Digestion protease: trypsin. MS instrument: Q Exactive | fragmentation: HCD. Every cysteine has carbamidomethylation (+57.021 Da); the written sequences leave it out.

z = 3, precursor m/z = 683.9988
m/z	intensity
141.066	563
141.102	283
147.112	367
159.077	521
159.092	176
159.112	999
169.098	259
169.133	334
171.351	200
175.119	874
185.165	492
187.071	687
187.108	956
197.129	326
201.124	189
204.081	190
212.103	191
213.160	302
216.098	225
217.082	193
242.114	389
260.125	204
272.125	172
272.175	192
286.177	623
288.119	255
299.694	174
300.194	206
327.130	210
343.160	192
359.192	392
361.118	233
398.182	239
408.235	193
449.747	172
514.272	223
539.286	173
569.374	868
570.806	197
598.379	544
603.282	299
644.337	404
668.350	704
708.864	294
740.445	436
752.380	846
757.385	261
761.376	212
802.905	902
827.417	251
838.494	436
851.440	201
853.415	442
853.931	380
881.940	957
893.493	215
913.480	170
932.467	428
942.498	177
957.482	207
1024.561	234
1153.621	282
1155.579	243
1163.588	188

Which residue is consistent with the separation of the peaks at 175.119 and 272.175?
Observed difference: 97.056. Matching residue: proline (P). Residue mass: 97.053.

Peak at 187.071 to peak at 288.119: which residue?
Gap 101.048: threonine (T), residue mass 101.048.

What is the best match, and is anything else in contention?
ADTGTTSEFIEAGGDIRGPR
ID confidence: confident, 99%

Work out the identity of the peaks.
881.940 = y17++; 802.905 = y15++; 175.119 = y1; 752.380 = y14++; 187.071 = b2; 598.379 = y5; 159.077 = a2; 853.415 = y16++; 932.467 = y18++; 644.337 = y12++; 708.864 = y13++; 288.119 = b3; 514.272 = y10++; 327.130 = b4-H2O; 260.125 = a3; 570.806 = y11++; 272.175 = y2; 343.160 = internal-GGDI; 299.694 = y5++; 449.747 = y9++

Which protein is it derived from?
Fibrinogen alpha chain (Fga, P06399), residues 20 to 39.

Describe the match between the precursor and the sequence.
The computed m/z is 683.9994; the error is therefore -0.8 ppm.

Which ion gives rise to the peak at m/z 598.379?
Assignment for m/z 598.379: y5, i.e. the last 5 residues (IRGPR), charge 1+.

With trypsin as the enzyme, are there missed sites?
Yes, 1: after R17.